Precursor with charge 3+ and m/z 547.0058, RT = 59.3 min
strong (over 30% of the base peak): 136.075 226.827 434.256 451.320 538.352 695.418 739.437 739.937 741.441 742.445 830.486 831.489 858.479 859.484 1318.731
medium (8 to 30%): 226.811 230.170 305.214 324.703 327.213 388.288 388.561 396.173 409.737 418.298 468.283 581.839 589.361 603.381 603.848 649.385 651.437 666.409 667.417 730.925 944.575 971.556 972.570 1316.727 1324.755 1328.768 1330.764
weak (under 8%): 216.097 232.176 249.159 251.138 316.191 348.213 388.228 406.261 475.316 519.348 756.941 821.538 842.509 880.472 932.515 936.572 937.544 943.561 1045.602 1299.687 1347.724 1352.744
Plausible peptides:
  [TMTpro]-ELRDGLLSK[TMTpro], 0.99
Mods: a TMTpro tag on the N-terminus and a TMTpro tag on K9 | Molecular formula: C60[13C]14H129N15[15N]4O21 | Precursor error: -0.4 ppm | Cleavages seen: 6 of 8 | Source protein: UDP-N-acetylenolpyruvoylglucosamine reductase (murB, P61433) | Position in protein: 247-255 | Species: Bdellovibrio bacteriovorus | Neutral mass: 1637.996 Da | Residues the ladder does not order: L2-R3, G5-L6
Peak annotations: 451.320 [y1], 538.352 [y2], 651.437 [y3], 821.538 [y5], 936.572 [y6], 603.381 [y8++], 434.256 [b1], 409.737 [b4++], 971.556 [b6-NH3], 406.261 [a1], 519.348 [a2], 305.214 [whole tag]

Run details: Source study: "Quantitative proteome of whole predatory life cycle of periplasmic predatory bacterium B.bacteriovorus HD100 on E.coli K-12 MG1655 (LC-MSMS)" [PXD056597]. Organism(s): Bdellovibrio bacteriovorus HD100. Conditions of this sample: strain: HD100 and K-12 MG1655; material: cell pellet; genotype: wild type; medium: Ca/HEPES buffer. Digestion enzyme: trypsin. MS used: Orbitrap Fusion Lumos.